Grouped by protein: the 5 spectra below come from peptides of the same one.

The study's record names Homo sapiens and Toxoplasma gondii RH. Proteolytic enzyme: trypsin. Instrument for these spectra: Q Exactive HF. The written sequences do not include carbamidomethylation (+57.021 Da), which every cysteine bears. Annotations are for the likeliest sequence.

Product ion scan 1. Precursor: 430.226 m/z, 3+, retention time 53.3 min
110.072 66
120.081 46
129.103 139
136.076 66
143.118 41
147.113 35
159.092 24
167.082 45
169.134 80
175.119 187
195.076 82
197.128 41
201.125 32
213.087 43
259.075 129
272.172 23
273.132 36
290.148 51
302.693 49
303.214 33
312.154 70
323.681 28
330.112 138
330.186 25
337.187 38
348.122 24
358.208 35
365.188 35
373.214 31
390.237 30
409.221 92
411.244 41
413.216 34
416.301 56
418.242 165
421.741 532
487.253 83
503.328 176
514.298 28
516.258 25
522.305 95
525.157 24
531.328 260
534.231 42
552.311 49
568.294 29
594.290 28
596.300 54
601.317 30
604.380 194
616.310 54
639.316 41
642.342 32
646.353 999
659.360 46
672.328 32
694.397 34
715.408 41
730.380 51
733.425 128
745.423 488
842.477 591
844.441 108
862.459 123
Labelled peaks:
m/z 175.119: y1
m/z 290.148: y2
m/z 418.242: y3
m/z 531.328: y4
m/z 646.353: y5
m/z 323.681: y5++
m/z 745.423: y6
m/z 373.214: y6++
m/z 842.477: y7
m/z 421.741: y7++
m/z 348.122: b3
m/z 514.298: y4-NH3
m/z 213.087: b2-CH4SO
m/z 259.075: b2-H2O
m/z 330.112: b3-H2O
m/z 169.134: internal-VP-CO
m/z 197.128: internal-VP
m/z 312.154: internal-PVD
Candidate sequences:
1) EM[+15.9949]AVPVDLKDR	99%
Looks chimeric with: NWEEETSLKR/3 at m/z 431.22, with y2 303.214, y3 416.301, y4 503.328, y5 604.380, y6 733.425

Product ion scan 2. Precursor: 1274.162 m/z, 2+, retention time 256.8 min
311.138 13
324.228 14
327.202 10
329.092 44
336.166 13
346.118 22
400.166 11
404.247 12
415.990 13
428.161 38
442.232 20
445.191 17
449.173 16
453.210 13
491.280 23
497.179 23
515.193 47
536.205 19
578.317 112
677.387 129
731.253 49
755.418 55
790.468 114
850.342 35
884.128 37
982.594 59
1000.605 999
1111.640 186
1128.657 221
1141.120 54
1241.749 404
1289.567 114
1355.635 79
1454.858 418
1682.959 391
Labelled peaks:
m/z 404.247: y4
m/z 491.280: y5
m/z 578.317: y6
m/z 677.387: y7
m/z 790.468: y8
m/z 1000.605: y10
m/z 1128.657: y11
m/z 1241.749: y12
m/z 1454.858: y14
m/z 1682.959: y16
m/z 346.118: b3
m/z 445.191: b4
m/z 982.594: y10-H2O
m/z 1111.640: y11-NH3
m/z 329.092: b3-NH3
m/z 428.161: b4-NH3
m/z 515.193: b5-NH3
m/z 1289.567: b12-NH3
m/z 324.228: internal-PLL
m/z 327.202: internal-INV
m/z 442.232: internal-VDIN
m/z 449.173: internal-SM[+15.9949]VD
Candidate sequences:
1) QGCVSSM[+15.9949]VDINVLQPLLVSSSAVK	99%

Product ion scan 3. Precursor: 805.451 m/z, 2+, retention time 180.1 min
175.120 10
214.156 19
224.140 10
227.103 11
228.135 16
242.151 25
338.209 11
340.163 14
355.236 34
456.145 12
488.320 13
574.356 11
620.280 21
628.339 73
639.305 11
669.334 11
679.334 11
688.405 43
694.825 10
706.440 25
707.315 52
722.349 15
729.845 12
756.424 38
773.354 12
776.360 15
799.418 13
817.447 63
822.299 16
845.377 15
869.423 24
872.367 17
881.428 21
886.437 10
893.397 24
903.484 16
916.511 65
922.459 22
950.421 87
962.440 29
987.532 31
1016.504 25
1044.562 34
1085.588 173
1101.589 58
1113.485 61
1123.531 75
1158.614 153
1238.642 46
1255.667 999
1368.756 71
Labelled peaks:
m/z 175.120: y1
m/z 488.320: y4
m/z 688.405: y6
m/z 817.447: y7
m/z 916.511: y8
m/z 1044.562: y10
m/z 1101.589: y11
m/z 1158.614: y12
m/z 1255.667: y13
m/z 628.339: y13++
m/z 1368.756: y14
m/z 242.151: b2
m/z 355.236: b3
m/z 1238.642: y13-NH3
m/z 224.140: b2-H2O
m/z 338.209: b3-NH3
m/z 214.156: a2
m/z 228.135: internal-GAV
m/z 340.163: internal-PGGGA
Candidate sequences:
1) QLLPGGGAVEAELSLR	99%

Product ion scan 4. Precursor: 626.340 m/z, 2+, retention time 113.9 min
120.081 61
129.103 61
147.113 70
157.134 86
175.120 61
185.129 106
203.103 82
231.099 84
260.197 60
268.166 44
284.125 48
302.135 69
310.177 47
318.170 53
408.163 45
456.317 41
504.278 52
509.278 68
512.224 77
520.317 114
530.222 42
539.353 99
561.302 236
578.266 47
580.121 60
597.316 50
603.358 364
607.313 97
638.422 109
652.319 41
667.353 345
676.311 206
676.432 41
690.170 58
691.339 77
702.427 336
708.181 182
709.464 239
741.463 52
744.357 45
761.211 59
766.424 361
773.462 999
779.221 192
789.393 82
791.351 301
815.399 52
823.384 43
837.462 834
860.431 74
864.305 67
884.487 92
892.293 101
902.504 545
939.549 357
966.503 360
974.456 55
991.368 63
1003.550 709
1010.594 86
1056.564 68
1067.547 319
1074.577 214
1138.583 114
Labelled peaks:
m/z 147.113: y1
m/z 260.197: y2
m/z 520.317: y4
m/z 667.353: y5
m/z 766.424: y6
m/z 837.462: y7
m/z 966.503: y8
m/z 1067.547: y9
m/z 1138.583: y10
m/z 185.129: b2
m/z 129.103: y1-H2O
m/z 456.317: y4-CH4SO
m/z 603.358: y5-CH4SO
m/z 702.427: y6-CH4SO
m/z 773.462: y7-CH4SO
m/z 902.504: y8-CH4SO
m/z 1003.550: y9-CH4SO
m/z 268.166: b3-H2O
m/z 815.399: b8-CH4SO
m/z 157.134: a2
m/z 284.125: internal-ATE-H2O
m/z 302.135: internal-ATE
m/z 408.163: internal-M[+15.9949]M[+15.9949]I
Candidate sequences:
1) LATEAVM[+15.9949]M[+15.9949]ILK	99%

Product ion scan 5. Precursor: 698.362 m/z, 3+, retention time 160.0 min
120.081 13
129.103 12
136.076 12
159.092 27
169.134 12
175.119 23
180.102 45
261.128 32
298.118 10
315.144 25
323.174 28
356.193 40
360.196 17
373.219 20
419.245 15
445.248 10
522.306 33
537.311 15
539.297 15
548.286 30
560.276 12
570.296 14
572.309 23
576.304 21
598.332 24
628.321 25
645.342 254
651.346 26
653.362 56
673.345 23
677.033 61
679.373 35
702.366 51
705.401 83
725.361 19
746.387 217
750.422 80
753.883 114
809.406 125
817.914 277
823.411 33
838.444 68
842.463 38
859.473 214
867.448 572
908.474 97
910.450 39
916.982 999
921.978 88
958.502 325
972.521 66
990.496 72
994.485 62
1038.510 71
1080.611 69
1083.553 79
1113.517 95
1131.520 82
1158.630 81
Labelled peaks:
m/z 175.119: y1
m/z 522.306: y4
m/z 651.346: y5
m/z 750.422: y6
m/z 994.485: y8
m/z 753.883: y12++
m/z 817.914: y13++
m/z 867.448: y14++
m/z 916.982: y15++
m/z 990.496: y16++
m/z 261.128: b2
m/z 360.196: b3
m/z 809.406: y13-NH3++
m/z 908.474: y15-NH3++
m/z 958.502: y16-CH4SO++
m/z 570.296: b5-NH3
m/z 677.033: prec-CH4SO+++
m/z 356.193: internal-QNI
m/z 120.081: immonium F
Candidate sequences:
1) IM[+15.9949]VVQNIEREDVEFISR	99%

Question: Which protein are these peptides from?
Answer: T-complex protein 1 subunit delta (BN1205_020320, B6KDJ0, Toxoplasma gondii).

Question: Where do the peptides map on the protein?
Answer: EMAVPVDLKDR (150-160), IMVVQNIEREDVEFISR (326-342), QLLPGGGAVEAELSLR (423-438), QGCVSSMVDINVLQPLLVSSSAVK (500-523), LATEAVMMILK (524-534).

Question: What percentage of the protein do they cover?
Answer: In residues: 79 of 542, or 15%.